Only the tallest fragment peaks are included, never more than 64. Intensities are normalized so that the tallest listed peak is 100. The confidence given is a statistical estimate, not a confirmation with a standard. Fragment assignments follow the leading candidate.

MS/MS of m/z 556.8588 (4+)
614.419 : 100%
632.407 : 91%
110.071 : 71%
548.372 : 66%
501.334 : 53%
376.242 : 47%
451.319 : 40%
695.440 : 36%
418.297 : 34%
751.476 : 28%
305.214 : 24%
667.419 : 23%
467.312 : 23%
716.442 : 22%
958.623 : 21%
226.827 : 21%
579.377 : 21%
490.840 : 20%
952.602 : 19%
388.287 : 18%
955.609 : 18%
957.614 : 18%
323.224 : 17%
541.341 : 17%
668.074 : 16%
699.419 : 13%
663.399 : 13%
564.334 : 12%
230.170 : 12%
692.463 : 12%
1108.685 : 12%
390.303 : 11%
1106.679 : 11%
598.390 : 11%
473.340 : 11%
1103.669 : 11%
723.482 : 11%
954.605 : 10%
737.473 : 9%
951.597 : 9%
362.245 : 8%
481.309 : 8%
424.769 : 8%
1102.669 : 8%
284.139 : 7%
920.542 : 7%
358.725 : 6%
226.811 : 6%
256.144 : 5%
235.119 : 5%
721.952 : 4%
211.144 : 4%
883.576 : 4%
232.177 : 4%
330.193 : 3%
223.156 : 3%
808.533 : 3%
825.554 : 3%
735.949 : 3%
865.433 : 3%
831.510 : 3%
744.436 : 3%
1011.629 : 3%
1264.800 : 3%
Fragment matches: 451.319 [y1], 548.372 [y2], 490.840 [y3^2+], 632.407 [y5^2+], 737.473 [y7^2+], 501.334 [b2], 614.419 [b3], 751.476 [b4], 376.242 [b4^2+], 424.769 [b5^2+], 481.309 [b6^2+], 473.340 [a2], 723.482 [a4], 211.144 [internal PI], 235.119 [internal HP], 256.144 [internal PW-CO], 284.139 [internal PW], 716.442 [internal PWK[TMTpro]], 110.071 [immonium H], 305.214 [intact tag]
Proposed peptide: [TMTpro]-PVLHPIPWK[TMTpro]PK[TMTpro] (very high)
Modifications: a TMTpro tag on the N-terminus, a TMTpro tag on K9 and a TMTpro tag on K11
Molecular formula: C90[13C]21H177N19[15N]6O21
Explained intensity: 55%
Bond coverage: 8 of 10
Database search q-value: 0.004
From protein: Endonuclease/exonuclease/phosphatase domain-containing protein (Bd2360, Q6MKM8)
Position in protein: 178-188
Species: Bdellovibrio bacteriovorus
Order taken from the database: P1-V2, P7-W8

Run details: The digesting enzyme was trypsin. The mass spectrometer was Orbitrap Fusion Lumos.